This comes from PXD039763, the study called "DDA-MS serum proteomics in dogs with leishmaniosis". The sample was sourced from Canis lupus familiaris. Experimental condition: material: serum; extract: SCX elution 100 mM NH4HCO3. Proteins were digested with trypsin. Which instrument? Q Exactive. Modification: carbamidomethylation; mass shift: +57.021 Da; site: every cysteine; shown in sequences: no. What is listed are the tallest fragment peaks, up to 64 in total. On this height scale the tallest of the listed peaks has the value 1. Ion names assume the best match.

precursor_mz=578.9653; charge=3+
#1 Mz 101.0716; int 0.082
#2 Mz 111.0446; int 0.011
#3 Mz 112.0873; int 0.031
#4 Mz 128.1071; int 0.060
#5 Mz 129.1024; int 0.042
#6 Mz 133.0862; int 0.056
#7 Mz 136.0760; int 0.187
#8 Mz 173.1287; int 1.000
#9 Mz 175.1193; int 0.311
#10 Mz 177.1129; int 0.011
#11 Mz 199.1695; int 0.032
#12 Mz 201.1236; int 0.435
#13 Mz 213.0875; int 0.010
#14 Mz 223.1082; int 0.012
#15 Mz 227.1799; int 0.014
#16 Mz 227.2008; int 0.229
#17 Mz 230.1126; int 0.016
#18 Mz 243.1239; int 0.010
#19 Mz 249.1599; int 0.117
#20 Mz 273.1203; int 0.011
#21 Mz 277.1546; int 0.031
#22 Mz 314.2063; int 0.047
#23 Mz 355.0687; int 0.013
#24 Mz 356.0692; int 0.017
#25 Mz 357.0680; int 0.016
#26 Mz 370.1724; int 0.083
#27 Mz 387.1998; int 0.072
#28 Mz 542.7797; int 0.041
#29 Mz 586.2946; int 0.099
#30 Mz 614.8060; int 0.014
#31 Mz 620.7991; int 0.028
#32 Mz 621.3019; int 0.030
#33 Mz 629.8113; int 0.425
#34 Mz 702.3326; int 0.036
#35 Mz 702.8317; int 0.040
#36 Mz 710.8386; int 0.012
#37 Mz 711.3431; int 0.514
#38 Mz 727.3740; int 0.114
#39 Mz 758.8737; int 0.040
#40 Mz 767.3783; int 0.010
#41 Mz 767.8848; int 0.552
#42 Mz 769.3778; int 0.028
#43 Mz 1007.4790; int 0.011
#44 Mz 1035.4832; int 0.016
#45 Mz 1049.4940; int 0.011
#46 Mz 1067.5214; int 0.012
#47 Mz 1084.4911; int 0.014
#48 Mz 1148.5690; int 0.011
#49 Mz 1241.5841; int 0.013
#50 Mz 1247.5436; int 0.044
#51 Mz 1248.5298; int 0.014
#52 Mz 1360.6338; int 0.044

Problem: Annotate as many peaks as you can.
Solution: y1 +R 175.1193 | y3 +PD 387.1998 | y7 727.3740 | y10(2+) +SNR 542.7797 | y11(2+) +S 586.2946 | y12(2+) +S 629.8113 | y13(2+) +Y 711.3431 | y14(2+) +I 767.8848 | b2 +TV 201.1236 | b3 +I 314.2063 | y2-17 273.1203 | y3-17 370.1724 | y10-17 1067.5214 | y12-17 1241.5841 | y12-17(2+) 621.3019 | y13-18(2+) 702.3326 | y13-17(2+) 702.8317 | y14-18(2+) 758.8737 | a2 173.1287 | internal-PD 213.0875 | internal-IY-28 249.1599 | internal-IY 277.1546 | imm. R-17 112.0873 | imm. Y 136.0760

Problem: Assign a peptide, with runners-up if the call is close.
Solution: TVIYSSSNRPSGVPDR
Probability correct: 99%

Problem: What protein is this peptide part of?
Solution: Uncharacterized protein (A0A8I3PT34), residues 104 to 119; number of other genes with the same peptide: 7.

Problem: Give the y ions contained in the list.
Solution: y1, y3, y7, y10, y11, y12, y13 and y14.